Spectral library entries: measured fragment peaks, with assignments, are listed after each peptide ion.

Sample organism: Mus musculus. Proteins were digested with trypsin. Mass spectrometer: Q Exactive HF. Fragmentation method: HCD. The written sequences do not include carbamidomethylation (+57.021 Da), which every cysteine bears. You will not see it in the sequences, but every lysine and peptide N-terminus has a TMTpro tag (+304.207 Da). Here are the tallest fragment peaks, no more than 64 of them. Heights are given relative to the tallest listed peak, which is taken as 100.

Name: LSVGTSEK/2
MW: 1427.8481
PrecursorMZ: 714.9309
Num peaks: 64
136.06 7
136.08 6
152.06 11
155.08 7
169.13 9
173.15 11
175.12 14
179.17 5
212.46 10
212.46 10
230.17 73
232.18 7
233.18 18
248.19 13
249.10 5
253.09 6
304.23 5
305.21 78 tag ion
323.23 30
364.13 7
381.21 5
388.29 22
390.30 52 a1
418.30 80 b1
425.24 6
451.32 100 y1
452.28 6
457.21 7
475.32 6
477.34 6 a2
487.32 16 b2-H2O
495.24 5
505.33 63 b2
550.39 13
562.35 5 y2-H2O
576.40 11 a3
580.36 16 y2
586.39 17 b3-H2O
592.76 8
602.27 5
604.40 21 b3
647.44 6
661.42 17 b4
667.40 29 y3
734.47 7 a5
762.47 12 b5
768.44 12 y4
825.46 36 y5
831.49 8 b6-H2O
924.53 10 y6
951.44 5
960.53 7 b7-H2O
978.54 10 b7
1011.57 27 y7
1124.65 7
1199.69 8
1255.72 6
1256.73 8
1268.72 7
1270.72 6
1271.73 13
1272.73 15
1273.74 39
1274.74 52
ID confidence: very strong

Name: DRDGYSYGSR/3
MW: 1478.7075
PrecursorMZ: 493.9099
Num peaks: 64
136.08 100 immonium Y
157.11 8 y1-H2O
158.09 49 y1-NH3
175.12 84 y1
193.10 9 internal GY-CO
210.09 5
221.09 5 internal GY
223.11 14 internal YS-CO
227.11 9
230.17 7
241.13 5
245.12 14 y2-NH3
251.10 5 internal YS
254.12 5
255.11 6
262.15 6 y2
284.14 9
290.11 5 internal GYS-H2O
297.68 6
302.15 15 y3-NH3
305.21 7 tag ion
308.12 8 internal GYS
310.20 6
319.17 20 y3
322.24 6
323.23 13
346.19 9 b3++
395.70 5
404.71 5
420.24 23 b1
437.27 6
465.21 8 y4-NH3
482.24 20 y4
485.75 7
487.91 5 p-H2O+++
490.74 5 b6-H2O++
499.75 11 b6++
522.23 7 y9-NH3++
530.74 37 y9++
550.31 5
551.26 8 y5-H2O
552.24 5 y5-NH3
559.32 6 b2-NH3
567.28 10
569.27 57 y5
609.79 5 b8++
651.28 8
651.78 13
653.79 10
654.29 10
659.79 8
660.29 22
662.30 17
662.80 18
674.34 9 b3-NH3
726.14 6
731.36 16 b4-NH3
732.33 11 y6
771.34 6 y7-H2O
789.35 56 y7
799.34 8
869.35 5
886.37 11 y8-H2O
904.38 23 y8
ID confidence: very strong

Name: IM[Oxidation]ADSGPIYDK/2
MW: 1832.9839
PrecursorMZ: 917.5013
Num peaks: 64
120.08 4
136.06 10
136.08 5 immonium Y
138.06 5
152.06 15
155.08 3 internal GP
167.08 6
173.15 9
175.12 5
183.15 10
222.16 4
230.17 50
233.18 6
248.19 7
276.22 6
301.19 4
304.23 7
305.21 72 tag ion
323.22 20
348.26 5
356.70 3
388.29 23
390.30 67 a1
392.25 4
418.30 68 b1
433.27 4
434.26 4
450.32 4
451.32 100 y1
457.21 4
489.23 4 internal PIYD
501.34 20 b2-CH4SO
532.31 7
538.35 5
565.33 8 b2
566.35 30 y2
572.37 13 b3-CH4SO
636.37 4 b3
687.40 45 b4-CH4SO
712.40 4
726.43 4
729.41 37 y3
751.40 11 b4
756.42 3
774.43 12 b5-CH4SO
810.37 3
831.45 15 b6-CH4SO
885.50 6 p-CH4SO++
895.45 5 b6
929.48 5
939.55 12 y5
996.57 9 y6
1013.59 9
1041.59 11 b8-CH4SO
1083.60 21 y7
1198.63 4 y8
1204.65 4 b9-CH4SO
1269.67 6 y9
1319.68 10 b10-CH4SO
1352.70 8 y10-CH4SO
1597.86 4
1613.88 8
1614.87 11
1615.87 20
ID confidence: very strong

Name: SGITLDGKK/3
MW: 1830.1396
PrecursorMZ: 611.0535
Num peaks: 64
120.08 9
136.06 11
136.08 8
158.09 8
167.08 16
173.15 13
175.12 26
212.69 29
212.70 23
230.17 96
232.18 14
233.18 16
248.19 12
272.17 10
305.21 72 tag ion
321.21 8
323.22 75
373.91 12
381.21 9
388.29 41
392.25 19 b1
409.24 8
418.30 17
425.24 10
442.27 8
442.80 27
449.27 32 b2
451.32 100 y1
457.21 17
470.83 21 y3++
473.21 18
490.33 9
513.30 9
534.36 20 a3
548.37 9
549.20 8
562.35 18 b3
564.41 13
632.41 9
635.41 8 y6++
663.40 22 b4
711.48 11
780.51 9
782.52 13
783.52 22
785.52 34
786.53 57
836.51 9
837.52 23
838.52 23
839.02 35
891.51 50 b6
901.55 8
940.64 13 y3
1055.67 8 y4
1115.69 9
1285.79 9
1446.86 8
1504.89 13
1510.87 8
1516.89 12
1518.90 12
1520.91 25
1522.91 36
ID confidence: very strong

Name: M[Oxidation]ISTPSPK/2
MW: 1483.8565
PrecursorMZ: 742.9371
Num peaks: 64
136.06 10
136.08 4
152.06 9
167.08 3
169.13 3
175.12 7
179.17 3
230.17 30
232.18 7
233.18 12
248.19 3
276.22 4
305.21 29 tag ion
319.21 3
322.24 4
323.23 33
348.26 3
360.26 8
381.21 5
387.24 4
388.25 36
388.29 16
393.26 3
425.24 7
434.26 7
447.33 13
451.32 31 y1
452.25 20 b1
457.21 14
473.21 4
473.34 7
501.34 14 b2-CH4SO
530.36 3 y2-H2O
537.34 4 a2
548.30 26
548.37 100 y2
565.33 6 b2
570.36 6
588.37 20 b3-CH4SO
627.38 5
634.36 3 b3-H2O
635.41 10 y3
645.39 8
652.37 7 b3
661.42 8
671.41 13
689.42 19 b4-CH4SO
707.45 4
710.94 22 p-CH4SO++
714.45 4 y4-H2O
725.46 21
732.46 61 y4
735.40 5 b4-H2O
753.41 5 b4
833.51 7 y5
845.50 3
873.50 9 b6-CH4SO
920.54 7 y6
1033.62 3 y7
1259.73 6
1260.73 13
1263.74 9
1265.75 16
1324.73 3
ID confidence: very strong

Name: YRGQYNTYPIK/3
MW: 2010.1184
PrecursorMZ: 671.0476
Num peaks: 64
120.08 8
136.06 8
136.08 55 immonium Y
147.11 6
175.12 13
183.15 31 internal PI-CO
211.14 7 internal PI
212.72 22
222.16 7
227.11 7
230.17 34
232.18 7
233.18 14
248.19 6
279.18 6
290.18 7
291.18 7
297.20 7
305.21 34 tag ion
323.23 36
331.23 9 y3++
381.21 11
388.29 17
404.28 8
451.32 100 y1
457.21 6
468.28 10 b1
486.92 7
487.26 8
507.34 7
529.79 7
538.35 6
543.79 25 b6++
548.37 9
564.40 26 y2
572.30 15
580.31 38
585.31 19 b7-H2O++
594.31 24 b7++
639.83 6
657.29 6
661.46 64 y3
661.84 13
675.84 12 b8++
707.35 12
792.43 18 b4-NH3
824.52 6 y4
926.00 7
928.00 8
955.49 7 b5-NH3
1069.54 6 b6-NH3
1086.57 8 b6
1143.58 9
1159.62 17 a7
1187.61 11 b7
1278.65 6
1322.68 34 a8
1350.68 13 b8
1532.82 11
1688.85 6
1690.85 9
1696.87 7
1700.89 11
1702.89 10
ID confidence: very strong